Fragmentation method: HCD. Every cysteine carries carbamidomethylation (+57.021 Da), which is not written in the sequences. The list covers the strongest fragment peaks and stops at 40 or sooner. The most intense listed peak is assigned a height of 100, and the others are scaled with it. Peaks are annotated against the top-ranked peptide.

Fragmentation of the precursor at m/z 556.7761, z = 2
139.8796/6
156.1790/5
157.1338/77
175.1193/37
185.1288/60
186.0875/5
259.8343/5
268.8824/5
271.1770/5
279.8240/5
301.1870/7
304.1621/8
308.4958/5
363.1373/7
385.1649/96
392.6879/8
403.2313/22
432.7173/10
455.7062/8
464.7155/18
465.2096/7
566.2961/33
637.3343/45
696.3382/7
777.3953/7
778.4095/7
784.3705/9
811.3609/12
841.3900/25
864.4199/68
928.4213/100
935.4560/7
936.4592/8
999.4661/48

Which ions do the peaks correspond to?
175.1193 (y1 +R); 304.1621 (y2 +E); 403.2313 (y3 +V); 566.2961 (y4 +Y); 637.3343 (y5 +A); 784.3705 (y6 +M[Oxidation]); 392.6879 (y6 2+); 841.3900 (y7 +G); 928.4213 (y8 +S); 464.7155 (y8 2+); 999.4661 (y9 +A); 185.1288 (b2 +IA); 777.3953 (y7-CH4SO); 864.4199 (y8-CH4SO); 432.7173 (y8-CH4SO 2+); 455.7062 (y8-H2O 2+); 935.4560 (y9-CH4SO); 157.1338 (a2); 363.1373 (ASGM[Oxidation] internal); 936.4592 (y9-CH4SO isotope)

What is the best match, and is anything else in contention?
IASGM[Oxidation]AYVER - secure, 99%